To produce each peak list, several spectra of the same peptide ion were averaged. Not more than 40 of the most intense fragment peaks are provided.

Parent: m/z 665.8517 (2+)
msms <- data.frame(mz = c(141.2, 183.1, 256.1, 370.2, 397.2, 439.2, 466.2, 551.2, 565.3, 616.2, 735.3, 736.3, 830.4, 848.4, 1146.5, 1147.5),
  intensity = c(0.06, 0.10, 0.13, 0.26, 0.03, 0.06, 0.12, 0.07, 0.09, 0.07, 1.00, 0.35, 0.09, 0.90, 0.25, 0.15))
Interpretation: LAANLLTEAGSDR, fairly confident
Molecular formula: C55H95N17O21 | Theoretical neutral mass: 1329.6888 Da
Fragment assignments:
256.1,b3
370.2,b4
466.2,b5-NH3
616.2,y6-H2O
735.3,y7
736.3,y7 M+1
830.4,y8-H2O
848.4,y8
1146.5,y11
1147.5,y11 M+1

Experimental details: In terms of species, the sample is from Zea mays. Acquired with HCD fragmentation. MS2 resolution: low (0.5 m/z tolerance).